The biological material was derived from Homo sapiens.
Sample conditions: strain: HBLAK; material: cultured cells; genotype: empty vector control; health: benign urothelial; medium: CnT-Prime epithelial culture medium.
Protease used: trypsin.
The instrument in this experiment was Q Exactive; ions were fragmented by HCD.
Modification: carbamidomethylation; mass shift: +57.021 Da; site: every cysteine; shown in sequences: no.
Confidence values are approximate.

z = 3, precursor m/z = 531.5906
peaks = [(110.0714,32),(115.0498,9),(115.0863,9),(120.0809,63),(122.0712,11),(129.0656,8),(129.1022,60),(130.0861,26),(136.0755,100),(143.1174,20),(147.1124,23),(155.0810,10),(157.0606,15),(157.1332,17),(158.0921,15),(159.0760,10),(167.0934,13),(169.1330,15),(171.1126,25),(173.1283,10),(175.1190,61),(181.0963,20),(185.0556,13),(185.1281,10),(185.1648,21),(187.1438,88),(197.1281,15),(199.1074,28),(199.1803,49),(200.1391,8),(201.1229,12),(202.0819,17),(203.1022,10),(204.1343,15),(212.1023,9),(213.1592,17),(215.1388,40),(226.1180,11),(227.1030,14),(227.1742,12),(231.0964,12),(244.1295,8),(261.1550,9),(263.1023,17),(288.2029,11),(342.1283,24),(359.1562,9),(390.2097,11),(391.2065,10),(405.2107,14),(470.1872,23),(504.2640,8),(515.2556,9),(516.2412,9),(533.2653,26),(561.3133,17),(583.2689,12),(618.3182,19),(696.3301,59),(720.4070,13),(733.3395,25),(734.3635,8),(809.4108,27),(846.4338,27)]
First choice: SNPEDQILYQTER
Chance of being right: 99%
Other candidates: none close
Mods: none; Formula: C67H105N19O26; Theoretical neutral mass: 1591.7478 Da; Mass error: +1.4 ppm; Explained intensity: 31%; Backbone bonds with an ion: 6 of 12; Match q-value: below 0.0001; Protein: Malectin (MLEC, Q14165); Protein positions: 91-103; Organism: Homo sapiens
Peak assignments:
136.0755: immonium Y
158.0921: y1-NH3
175.1190: y1
185.0556: b2-NH3
202.0819: b2
342.1283: int. PED
359.1562: int. QTE
405.2107: y3
470.1872: int. PEDQ
515.2556: y4-H2O
516.2412: y4-NH3
533.2653: y4
583.2689: int. PEDQI
696.3301: y5
809.4108: y6